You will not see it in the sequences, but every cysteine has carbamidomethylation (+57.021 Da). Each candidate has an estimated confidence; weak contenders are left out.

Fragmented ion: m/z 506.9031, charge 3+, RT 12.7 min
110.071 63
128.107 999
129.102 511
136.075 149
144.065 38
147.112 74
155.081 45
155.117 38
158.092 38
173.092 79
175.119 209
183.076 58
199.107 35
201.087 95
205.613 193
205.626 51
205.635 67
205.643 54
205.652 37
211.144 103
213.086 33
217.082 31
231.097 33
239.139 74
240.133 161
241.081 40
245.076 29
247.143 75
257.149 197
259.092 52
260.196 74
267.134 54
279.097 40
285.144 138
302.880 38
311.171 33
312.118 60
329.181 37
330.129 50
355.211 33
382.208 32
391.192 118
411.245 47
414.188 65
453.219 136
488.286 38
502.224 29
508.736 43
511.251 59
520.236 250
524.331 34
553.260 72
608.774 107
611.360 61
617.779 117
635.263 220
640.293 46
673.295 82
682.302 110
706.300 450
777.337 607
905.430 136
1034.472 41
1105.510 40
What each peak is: y1 +R (175.119) | y3 +SE (391.192) | y4 +E (520.236) | y5 +D (635.263) | y6 +A (706.300) | y7 +A (777.337) | y8 +K (905.430) | y8 2+ (453.219) | y9 +E (1034.472) | y10 +A (1105.510) | y10 2+ (553.260) | y11 2+ +E (617.779) | y12 2+ +E (682.302) | b2 +(ac)-LE (285.144) | b3 +E (414.188) | y1-NH3 (158.092) | y4-H2O (502.224) | y9-H2O 2+ (508.736) | y11-H2O 2+ (608.774) | y12-H2O 2+ (673.295) | b2-H2O (267.134) | a1 (128.107) | a2 (257.149) | internal-EA-CO (173.092) | internal-EA-H2O (183.076) | internal-EA (201.087) | internal-ES (217.082) | internal-EE-CO (231.097) | internal-EE-H2O (241.081) | internal-DE (245.076) | internal-EE (259.092) | internal-AEK-H2O (311.171) | internal-EEA-H2O (312.118) | internal-AEK (329.181) | internal-EEA (330.129)
Best match: (ac)-LEEAEKAADESER, probability 85%
Modified residues: acetylation on the N-terminus | Formula: C61H99N17O28 | Calculated mass: 1517.6845 Da | Error: +1.9 ppm | Bond coverage: 11 of 12 | Neutral mass: 1517.687 Da | Stretches of unproven order: S11-E12

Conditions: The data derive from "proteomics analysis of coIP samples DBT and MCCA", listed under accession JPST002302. The sample material stems from Mus musculus. Conditions of this sample: treatment: IgG control pull-down. Digestion: trypsin. Instrument used: Q Exactive. Fragmentation used: HCD.